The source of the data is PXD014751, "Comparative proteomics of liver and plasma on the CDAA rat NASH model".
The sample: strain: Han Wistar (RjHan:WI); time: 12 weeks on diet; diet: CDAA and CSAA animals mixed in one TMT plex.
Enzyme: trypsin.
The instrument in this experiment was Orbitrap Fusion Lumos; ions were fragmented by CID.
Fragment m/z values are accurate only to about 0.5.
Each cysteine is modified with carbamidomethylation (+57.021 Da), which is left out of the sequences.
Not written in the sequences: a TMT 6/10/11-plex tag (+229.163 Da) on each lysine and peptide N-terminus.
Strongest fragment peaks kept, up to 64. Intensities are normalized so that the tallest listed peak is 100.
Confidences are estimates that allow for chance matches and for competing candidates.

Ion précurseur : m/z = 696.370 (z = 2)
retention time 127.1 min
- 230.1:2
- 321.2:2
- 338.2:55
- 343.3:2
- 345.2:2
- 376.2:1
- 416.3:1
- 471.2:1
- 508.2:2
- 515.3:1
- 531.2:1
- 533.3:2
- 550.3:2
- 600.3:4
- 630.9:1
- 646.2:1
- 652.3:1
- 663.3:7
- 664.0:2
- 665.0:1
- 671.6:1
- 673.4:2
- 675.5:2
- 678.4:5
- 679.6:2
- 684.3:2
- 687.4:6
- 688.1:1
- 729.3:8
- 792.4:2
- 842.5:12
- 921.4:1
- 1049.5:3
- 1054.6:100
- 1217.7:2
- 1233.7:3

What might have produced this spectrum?
IQEEIPDYR
ID confidence: very strong, 99%

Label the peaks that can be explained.
321.2 y2-NH3+ | 338.2 y2+ | 343.3 b1+ | 550.3 y4+ | 600.3 b3+ | 663.3 y5+ | 687.4 parent-H2O++ | 729.3 b4+ | 792.4 y6+ | 842.5 b5+ | 1049.5 y8+ | 1054.6 b7+ | 1217.7 b8+

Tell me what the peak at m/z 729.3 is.
The annotation at m/z 729.3 is b4+, which stands for the first 4 residues (IQEE), charge 1+.

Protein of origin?
Phosphoribosyl pyrophosphate synthase-associated protein 2 (Prpsap2, O08618), residues 173 to 181.

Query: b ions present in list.
b1, b3, b4, b5, b7 and b8.

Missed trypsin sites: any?
Count: 0.